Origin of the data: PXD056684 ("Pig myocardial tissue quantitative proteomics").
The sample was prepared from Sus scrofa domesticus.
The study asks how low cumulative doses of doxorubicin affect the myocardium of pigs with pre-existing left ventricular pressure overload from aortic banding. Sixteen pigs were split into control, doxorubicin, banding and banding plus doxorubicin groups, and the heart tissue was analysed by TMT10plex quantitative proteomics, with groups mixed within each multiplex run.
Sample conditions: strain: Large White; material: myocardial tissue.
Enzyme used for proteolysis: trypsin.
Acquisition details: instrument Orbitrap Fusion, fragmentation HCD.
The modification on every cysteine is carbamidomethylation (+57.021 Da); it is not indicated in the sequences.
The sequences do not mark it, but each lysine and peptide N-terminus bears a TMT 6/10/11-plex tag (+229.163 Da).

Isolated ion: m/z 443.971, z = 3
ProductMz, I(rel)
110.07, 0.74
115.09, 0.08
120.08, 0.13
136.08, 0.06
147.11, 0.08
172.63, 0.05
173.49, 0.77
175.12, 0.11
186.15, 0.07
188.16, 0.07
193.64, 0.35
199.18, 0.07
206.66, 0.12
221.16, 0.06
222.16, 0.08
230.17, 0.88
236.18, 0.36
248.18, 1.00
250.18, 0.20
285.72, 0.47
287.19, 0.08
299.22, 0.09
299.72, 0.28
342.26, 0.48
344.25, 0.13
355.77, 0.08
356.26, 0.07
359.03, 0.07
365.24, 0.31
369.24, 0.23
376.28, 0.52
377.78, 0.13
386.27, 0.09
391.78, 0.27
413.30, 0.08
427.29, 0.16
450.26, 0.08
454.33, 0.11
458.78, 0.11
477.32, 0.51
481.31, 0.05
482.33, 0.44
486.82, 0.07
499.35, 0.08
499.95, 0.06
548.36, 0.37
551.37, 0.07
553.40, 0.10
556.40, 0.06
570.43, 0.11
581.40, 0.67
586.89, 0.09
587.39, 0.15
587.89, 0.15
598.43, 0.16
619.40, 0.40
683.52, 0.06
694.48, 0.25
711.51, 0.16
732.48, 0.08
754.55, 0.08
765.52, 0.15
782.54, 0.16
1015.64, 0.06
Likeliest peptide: RLVIAATK - 0.99
PTMs: only the fixed ones
Formula: C55[13C]8H114N14[15N]2O14
Theoretical neutral mass: 1328.8910 Da
Cleavages seen: 7 of 7
Stretches of unproven order: none
Peak annotations: b1^2+ at 193.64, intact tag at 230.17, b2^2+ at 250.18, b3^2+ at 299.72, b4^2+ at 356.26, y1 at 376.28, b1 at 386.27, b5^2+ at 391.78, b6^2+ at 427.29, y2 at 477.32, b2-17 at 482.33, b2 at 499.35, y3 at 548.36, a3 at 570.43, b3-17 at 581.40, b3 at 598.43, y4 at 619.40, a4 at 683.52, b4-17 at 694.48, b4 at 711.51, y5 at 732.48, a5 at 754.55, b5-17 at 765.52, b5 at 782.54